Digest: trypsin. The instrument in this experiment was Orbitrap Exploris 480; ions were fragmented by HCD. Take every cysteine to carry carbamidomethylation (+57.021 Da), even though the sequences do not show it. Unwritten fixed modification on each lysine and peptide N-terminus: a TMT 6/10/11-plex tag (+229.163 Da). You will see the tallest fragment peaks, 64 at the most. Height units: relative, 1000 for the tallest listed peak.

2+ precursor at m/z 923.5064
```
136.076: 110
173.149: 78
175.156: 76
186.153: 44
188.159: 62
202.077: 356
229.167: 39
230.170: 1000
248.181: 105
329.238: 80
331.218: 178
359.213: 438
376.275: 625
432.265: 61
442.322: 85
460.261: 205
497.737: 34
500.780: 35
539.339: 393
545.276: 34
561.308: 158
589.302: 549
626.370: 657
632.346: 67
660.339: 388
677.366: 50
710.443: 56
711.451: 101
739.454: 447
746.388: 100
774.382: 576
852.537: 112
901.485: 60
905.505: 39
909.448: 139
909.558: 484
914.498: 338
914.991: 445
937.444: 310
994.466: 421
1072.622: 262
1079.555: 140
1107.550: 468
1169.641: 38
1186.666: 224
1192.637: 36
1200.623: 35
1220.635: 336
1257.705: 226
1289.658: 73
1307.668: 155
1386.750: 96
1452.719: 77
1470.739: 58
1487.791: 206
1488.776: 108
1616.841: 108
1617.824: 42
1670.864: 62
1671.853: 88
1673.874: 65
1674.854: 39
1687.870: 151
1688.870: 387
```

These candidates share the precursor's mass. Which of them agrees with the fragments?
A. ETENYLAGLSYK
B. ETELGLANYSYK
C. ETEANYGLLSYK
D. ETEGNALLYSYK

C. Matching b and y ions: 14 for A, 12 for B, 22 for C and 12 for D.

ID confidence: 99%
Fragment matches:
m/z 376.275: y1
m/z 539.339: y2
m/z 626.370: y3
m/z 739.454: y4
m/z 852.537: y5
m/z 909.558: y6
m/z 1072.622: y7
m/z 1186.666: y8
m/z 1257.705: y9
m/z 1386.750: y10
m/z 1487.791: y11
m/z 359.213: b1
m/z 460.261: b2
m/z 589.302: b3
m/z 660.339: b4
m/z 774.382: b5
m/z 937.444: b6
m/z 994.466: b7
m/z 1107.550: b8
m/z 1220.635: b9
m/z 1307.668: b10
m/z 1470.739: b11
m/z 1169.641: y8-NH3
m/z 1289.658: b10-H2O
m/z 1452.719: b11-H2O
m/z 331.218: a1
m/z 432.265: a2
m/z 561.308: a3
m/z 632.346: a4
m/z 746.388: a5
m/z 909.448: a6
m/z 1079.555: a8
m/z 1192.637: a9
m/z 914.498: precursor-H2O++
m/z 914.991: precursor-NH3++
m/z 136.076: imm Y
m/z 230.170: intact tag